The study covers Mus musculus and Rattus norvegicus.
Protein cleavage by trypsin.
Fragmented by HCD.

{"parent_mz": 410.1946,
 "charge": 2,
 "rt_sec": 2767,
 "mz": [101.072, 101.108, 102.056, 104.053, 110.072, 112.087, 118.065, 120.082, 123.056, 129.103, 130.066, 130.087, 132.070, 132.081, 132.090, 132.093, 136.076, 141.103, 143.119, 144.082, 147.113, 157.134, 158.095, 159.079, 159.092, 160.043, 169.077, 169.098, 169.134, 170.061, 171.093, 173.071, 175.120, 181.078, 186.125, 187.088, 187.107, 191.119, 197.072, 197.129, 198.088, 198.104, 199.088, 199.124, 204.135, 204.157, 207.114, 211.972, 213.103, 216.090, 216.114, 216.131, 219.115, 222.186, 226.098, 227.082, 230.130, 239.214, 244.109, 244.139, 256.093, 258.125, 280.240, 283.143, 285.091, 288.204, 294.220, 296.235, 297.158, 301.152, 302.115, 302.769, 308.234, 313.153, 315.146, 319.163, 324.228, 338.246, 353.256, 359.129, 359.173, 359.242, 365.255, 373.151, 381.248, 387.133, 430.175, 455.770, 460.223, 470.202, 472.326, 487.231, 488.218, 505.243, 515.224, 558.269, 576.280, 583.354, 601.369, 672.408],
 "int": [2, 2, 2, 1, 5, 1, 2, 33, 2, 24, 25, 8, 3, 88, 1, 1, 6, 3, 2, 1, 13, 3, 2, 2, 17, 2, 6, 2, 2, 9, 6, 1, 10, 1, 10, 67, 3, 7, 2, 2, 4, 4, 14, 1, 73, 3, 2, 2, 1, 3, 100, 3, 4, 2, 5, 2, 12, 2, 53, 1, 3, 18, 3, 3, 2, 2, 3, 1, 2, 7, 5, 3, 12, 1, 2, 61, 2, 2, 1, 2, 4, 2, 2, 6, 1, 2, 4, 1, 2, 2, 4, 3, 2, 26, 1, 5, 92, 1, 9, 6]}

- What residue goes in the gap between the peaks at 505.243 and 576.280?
  Spacing 71.037 -> alanine (A), residue mass 71.037.

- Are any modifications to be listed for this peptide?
  Nope.

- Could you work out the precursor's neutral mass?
  It comes to 818.375 Da, via (m/z − 1.00728) × 2.

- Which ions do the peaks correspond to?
  101.108 is Imm-K | 129.103 is y1-H2O | 130.087 is y1-NH3 | 147.113 is y1 | 159.092 is Imm-W | 186.125 is y2-H2O | 187.107 is y2-NH3 | 204.135 is y2 | 216.114 is a2 | 226.098 is b2-H2O | 230.130 is WA-CO internal | 244.109 is b2 | 258.125 is WA internal | 301.152 is y3-H2O | 302.115 is WD internal | 315.146 is b3 | 319.163 is y3 | 373.151 is AWD internal | 430.175 is AWDG internal | 487.231 is y4-H2O | 488.218 is y4-NH3 | 505.243 is y4 | 558.269 is y5-H2O | 576.280 is y5

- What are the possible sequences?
  GWAWDGK
Confidence in the match: 99%